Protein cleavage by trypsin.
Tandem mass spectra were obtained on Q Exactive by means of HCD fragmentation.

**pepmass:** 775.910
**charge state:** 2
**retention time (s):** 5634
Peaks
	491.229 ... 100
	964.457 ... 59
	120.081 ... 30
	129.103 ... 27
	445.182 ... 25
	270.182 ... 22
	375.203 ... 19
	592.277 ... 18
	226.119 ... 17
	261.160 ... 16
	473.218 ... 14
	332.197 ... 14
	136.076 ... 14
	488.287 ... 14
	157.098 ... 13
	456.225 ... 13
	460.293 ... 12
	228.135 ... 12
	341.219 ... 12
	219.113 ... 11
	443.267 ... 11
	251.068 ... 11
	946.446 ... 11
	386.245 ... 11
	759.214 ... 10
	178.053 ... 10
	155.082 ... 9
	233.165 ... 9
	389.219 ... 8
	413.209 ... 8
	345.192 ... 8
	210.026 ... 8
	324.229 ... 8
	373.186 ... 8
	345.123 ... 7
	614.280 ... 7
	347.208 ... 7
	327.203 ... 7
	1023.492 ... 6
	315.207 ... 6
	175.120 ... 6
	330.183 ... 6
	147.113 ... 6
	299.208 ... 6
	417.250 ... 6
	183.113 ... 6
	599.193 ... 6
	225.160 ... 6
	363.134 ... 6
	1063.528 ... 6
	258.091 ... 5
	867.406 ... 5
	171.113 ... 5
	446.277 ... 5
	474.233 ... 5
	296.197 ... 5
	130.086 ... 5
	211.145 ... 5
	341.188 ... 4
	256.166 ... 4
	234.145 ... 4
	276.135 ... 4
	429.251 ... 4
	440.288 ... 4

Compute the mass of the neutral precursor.
It comes to 1549.805 Da, via (m/z − 1.00728) × 2.

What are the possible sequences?
GVLFGLPGAFTPGCSK
ID confidence: 99%

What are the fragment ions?
491.229 → y5
964.457 → y10
120.081 → F immonium
129.103 → a2
270.182 → b3
592.277 → y6
226.119 → PGA internal
261.160 → LF internal
473.218 → y5-H2O
157.098 → b2
219.113 → AF internal
946.446 → y10-H2O
155.082 → PG internal
233.165 → LF-CO internal
373.186 → PGAF internal
345.123 → PGCS internal
147.113 → y1
417.250 → b4
258.091 → PGC internal
867.406 → y9
171.113 → GL internal
474.233 → PGAFT internal
130.086 → y1-NH3
211.145 → LP internal
234.145 → y2
276.135 → GAF internal

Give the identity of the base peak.
The peak at m/z 491.229 belongs to y5, i.e. the last 5 residues (PGCSK), charge 1+.